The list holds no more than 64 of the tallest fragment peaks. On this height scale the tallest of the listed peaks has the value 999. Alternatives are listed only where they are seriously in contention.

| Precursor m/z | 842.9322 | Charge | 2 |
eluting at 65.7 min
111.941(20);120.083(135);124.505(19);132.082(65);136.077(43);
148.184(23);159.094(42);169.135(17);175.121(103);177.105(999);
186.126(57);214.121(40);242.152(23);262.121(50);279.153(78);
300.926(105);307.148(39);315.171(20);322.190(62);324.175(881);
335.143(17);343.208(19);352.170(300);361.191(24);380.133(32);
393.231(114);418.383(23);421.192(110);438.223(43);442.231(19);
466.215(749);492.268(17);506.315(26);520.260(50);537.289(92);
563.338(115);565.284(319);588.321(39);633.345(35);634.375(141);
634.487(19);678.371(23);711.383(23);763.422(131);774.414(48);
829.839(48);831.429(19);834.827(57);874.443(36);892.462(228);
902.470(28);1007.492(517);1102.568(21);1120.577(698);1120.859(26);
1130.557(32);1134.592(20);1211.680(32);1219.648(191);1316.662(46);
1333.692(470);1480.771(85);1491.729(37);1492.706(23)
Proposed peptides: {"[Carbamidomethyl]-FFNVLDEEAGLAFR": 0.85}
Monoisotopic mass: 1683.8257 Da; Error: +14.3 ppm; Matched intensity: 84%
Peak annotations:
111.941(20) n/a;120.083(135) immonium F;124.505(19) n/a;132.082(65) n/a;136.077(43) n/a;
148.184(23) n/a;159.094(42) n/a;169.135(17) n/a;175.121(103) y1+;177.105(999) a1+;
186.126(57) internal NV-CO;214.121(40) internal NV;242.152(23) internal AGL;262.121(50) internal FN;279.153(78) n/a;
300.926(105) n/a;307.148(39) n/a;315.171(20) n/a;322.190(62) y2+;324.175(881) a2+;
335.143(17) n/a;343.208(19) n/a;352.170(300) b2+;361.191(24) internal FNV;380.133(32) n/a;
393.231(114) y3+;418.383(23) n/a;421.192(110) n/a;438.223(43) y8-NH3++;442.231(19) n/a;
466.215(749) b3+;492.268(17) n/a;506.315(26) y4+;520.260(50) n/a;537.289(92) a4+;
563.338(115) y5+;565.284(319) b4+;588.321(39) n/a;633.345(35) n/a;634.375(141) y6+;
634.487(19) n/a;678.371(23) b5+;711.383(23) n/a;763.422(131) y7+;774.414(48) n/a;
829.839(48) n/a;831.429(19) n/a;834.827(57) n/a;874.443(36) n/a;892.462(228) y8+;
902.470(28) n/a;1007.492(517) y9+;1102.568(21) y10-H2O+;1120.577(698) y10+;1120.859(26) n/a;
1130.557(32) n/a;1134.592(20) n/a;1211.680(32) n/a;1219.648(191) y11+;1316.662(46) y12-NH3+;
1333.692(470) y12+;1480.771(85) y13+;1491.729(37) n/a;1492.706(23) n/a

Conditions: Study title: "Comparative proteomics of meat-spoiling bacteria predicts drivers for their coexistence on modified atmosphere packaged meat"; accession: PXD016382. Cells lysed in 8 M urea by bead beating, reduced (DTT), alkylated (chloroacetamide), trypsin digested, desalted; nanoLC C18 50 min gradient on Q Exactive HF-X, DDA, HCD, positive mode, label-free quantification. The sample: material: bacterial cells; medium: meat simulation medium; time: exponential growth phase. Cleavage enzyme: trypsin. The measurements used Q Exactive HF-X as the mass spectrometer and HCD for fragmentation.